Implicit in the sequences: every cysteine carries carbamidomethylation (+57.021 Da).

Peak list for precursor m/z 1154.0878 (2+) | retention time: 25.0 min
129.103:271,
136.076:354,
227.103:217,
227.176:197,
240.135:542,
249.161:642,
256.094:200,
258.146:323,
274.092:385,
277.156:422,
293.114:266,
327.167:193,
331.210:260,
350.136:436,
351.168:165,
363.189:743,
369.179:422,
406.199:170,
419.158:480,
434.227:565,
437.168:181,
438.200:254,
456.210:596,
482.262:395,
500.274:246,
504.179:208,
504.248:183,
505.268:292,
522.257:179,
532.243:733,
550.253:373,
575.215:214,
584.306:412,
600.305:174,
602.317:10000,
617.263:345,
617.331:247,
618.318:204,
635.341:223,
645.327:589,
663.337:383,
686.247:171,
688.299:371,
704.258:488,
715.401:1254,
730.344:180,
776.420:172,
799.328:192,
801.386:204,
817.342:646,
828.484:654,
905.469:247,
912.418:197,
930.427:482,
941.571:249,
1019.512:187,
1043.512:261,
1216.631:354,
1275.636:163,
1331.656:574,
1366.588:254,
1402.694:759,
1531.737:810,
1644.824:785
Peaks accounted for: 363.189 -> y3 +SEK, 434.227 -> y4 +A, 505.268 -> y5 +A, 602.317 -> y6 +P, 715.401 -> y7 +I, 828.484 -> y8 +L, 941.571 -> y9 +I, 1216.631 -> y11 +CD, 1331.656 -> y12 +D, 1402.694 -> y13 +A, 1531.737 -> y14 +E, 1644.824 -> y15 +L, 277.156 -> b2 +IY, 406.199 -> b3 +E, 550.253 -> b5 +GS, 663.337 -> b6 +I, 776.420 -> b7 +L, 905.469 -> b8 +E, 1366.588 -> b12, 129.103 -> y1-H2O, 258.146 -> y2-H2O, 584.306 -> y6-H2O, 600.305 -> y11-NH3^2, 532.243 -> b5-H2O, 645.327 -> b6-H2O, 249.161 -> a2, 522.257 -> a5, 635.341 -> a6, 227.176 -> int IL, 240.135 -> int PAA, 293.114 -> int YE, 327.167 -> int PAAS, 350.136 -> int YEG, 437.168 -> int YEGS, 456.210 -> int PAASE, 504.179 -> int DCDI, 136.076 -> imm Y
Plausible peptides:
#1 IYEGSILEADCDILIPAASEK [fairly high, 90%]
Formula: C101H163N23O36S | Theoretical neutral mass: 2306.1352 Da | Mass error: +11.2 ppm | Bonds covered: 15 of 20 | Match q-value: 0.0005 | Residues the ladder does not order: I1-Y2, G4-S5, C11-D12, S19-K21

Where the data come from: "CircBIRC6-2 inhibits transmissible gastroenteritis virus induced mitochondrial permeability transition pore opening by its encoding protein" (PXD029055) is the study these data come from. This sample is of Sus scrofa domesticus origin. The digest was prepared with trypsin. The mass spectrometer used was Orbitrap Fusion Lumos, with HCD as the fragmentation method.